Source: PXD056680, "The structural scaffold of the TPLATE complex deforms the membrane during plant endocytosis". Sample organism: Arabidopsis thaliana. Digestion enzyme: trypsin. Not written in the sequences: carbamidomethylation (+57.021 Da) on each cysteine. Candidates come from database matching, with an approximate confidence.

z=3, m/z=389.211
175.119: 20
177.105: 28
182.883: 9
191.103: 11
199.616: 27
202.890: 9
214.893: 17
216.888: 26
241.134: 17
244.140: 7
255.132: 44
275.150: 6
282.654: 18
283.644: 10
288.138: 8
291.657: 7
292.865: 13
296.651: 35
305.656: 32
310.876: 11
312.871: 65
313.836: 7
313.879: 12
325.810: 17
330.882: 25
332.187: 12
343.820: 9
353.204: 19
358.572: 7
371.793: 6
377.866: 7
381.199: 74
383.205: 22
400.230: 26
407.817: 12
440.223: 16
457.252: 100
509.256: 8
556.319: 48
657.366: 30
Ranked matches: {"RSHQTVGPQR": "99%"}
Bond coverage: 7 of 9
Residues the ladder does not order: R1-S2, P8-Q9
Peaks accounted for:
175.119: 20 y1
177.105: 28 unassigned
182.883: 9 unassigned
191.103: 11 b3^2+
199.616: 27 unassigned
202.890: 9 unassigned
214.893: 17 unassigned
216.888: 26 unassigned
241.134: 17 unassigned
244.140: 7 b2
255.132: 44 b4^2+
275.150: 6 unassigned
282.654: 18 unassigned
283.644: 10 unassigned
288.138: 8 unassigned
291.657: 7 unassigned
292.865: 13 unassigned
296.651: 35 b5-H2O^2+
305.656: 32 b5^2+
310.876: 11 unassigned
312.871: 65 unassigned
313.836: 7 unassigned
313.879: 12 unassigned
325.810: 17 unassigned
330.882: 25 unassigned
332.187: 12 unassigned
343.820: 9 unassigned
353.204: 19 a3
358.572: 7 unassigned
371.793: 6 unassigned
377.866: 7 unassigned
381.199: 74 b3
383.205: 22 precursor-H2O^3+
400.230: 26 y3
407.817: 12 unassigned
440.223: 16 y4-NH3
457.252: 100 y4
509.256: 8 b4
556.319: 48 y5
657.366: 30 y6